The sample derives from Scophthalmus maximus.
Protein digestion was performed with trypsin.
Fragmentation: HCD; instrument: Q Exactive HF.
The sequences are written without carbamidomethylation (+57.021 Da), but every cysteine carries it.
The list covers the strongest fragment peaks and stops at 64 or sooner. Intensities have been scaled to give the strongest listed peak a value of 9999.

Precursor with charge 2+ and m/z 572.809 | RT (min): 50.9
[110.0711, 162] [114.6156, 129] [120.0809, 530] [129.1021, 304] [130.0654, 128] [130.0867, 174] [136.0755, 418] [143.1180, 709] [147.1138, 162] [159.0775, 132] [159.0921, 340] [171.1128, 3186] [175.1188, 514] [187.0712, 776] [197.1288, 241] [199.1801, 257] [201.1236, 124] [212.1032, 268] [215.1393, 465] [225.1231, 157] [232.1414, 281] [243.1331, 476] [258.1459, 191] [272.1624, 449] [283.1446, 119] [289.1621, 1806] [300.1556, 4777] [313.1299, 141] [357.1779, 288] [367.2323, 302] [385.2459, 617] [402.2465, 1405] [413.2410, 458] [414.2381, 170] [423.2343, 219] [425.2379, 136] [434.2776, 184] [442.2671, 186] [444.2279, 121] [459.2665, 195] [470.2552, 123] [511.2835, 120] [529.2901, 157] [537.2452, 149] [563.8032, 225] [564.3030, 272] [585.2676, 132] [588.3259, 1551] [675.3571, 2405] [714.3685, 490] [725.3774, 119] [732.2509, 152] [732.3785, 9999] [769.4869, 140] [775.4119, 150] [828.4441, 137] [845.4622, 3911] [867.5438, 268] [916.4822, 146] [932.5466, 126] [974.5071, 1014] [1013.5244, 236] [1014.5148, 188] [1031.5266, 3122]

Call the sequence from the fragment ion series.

The neutral mass is 1143.603 Da for the 2+ precursor at m/z 572.809.

y ladder as read from the C-terminus, with water plus a proton (19.018) as the base:
y1 175.1188: +156.1010 = R
y2 232.1414: +57.0226 = G
y3 289.1621: +57.0207 = G
y4 402.2465: +113.0844 = L/I
y5 588.3259: +186.0794 = W
y6 675.3571: +87.0312 = S
y7 732.3785: +57.0214 = G
y8 845.4622: +113.0837 = L/I
y9 974.5071: +129.0449 = E
y10 1031.5266: +57.0195 = G
How far from the last y ion to MH+? 113.08 = L/I

With a proton (1.007) as the starting point, the b ladder from the N-terminus reads:
b2 171.1128: +170.1055 = a gap, perhaps A + V, or G + L/I
b3 300.1556: +129.0428 = E
b4 413.2410: +113.0854 = L/I

The matching sequence is LGELGSWLGGR, which has a calculated mass of 1143.604 Da. The mass differences alone cannot distinguish L from I.

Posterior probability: 0.99
Annotated peaks: a2 143.12 | int(GE-CO) 159.08 | imm. W 159.09 | b2 171.11 | y1 175.12 | int(GE) 187.07 | int(EL-CO) 215.14 | int(EL-H2O) 225.12 | y2 232.14 | int(EL) 243.13 | int(LGS) 258.15 | a3 272.16 | y3 289.16 | b3 300.16 | int(GELG) 357.18 | a4 385.25 | y4 402.25 | b4 413.24 | y8(2+) 423.23 | precursor-H2O(2+) 563.80 | precursor-H2O(2+)+i 564.30 | y5 588.33 | y6 675.36 | y7-H2O 714.37 | y7 732.38 | y8-NH3 828.44 | y8 845.46 | y9 974.51 | y10-H2O 1013.52 | y10 1031.53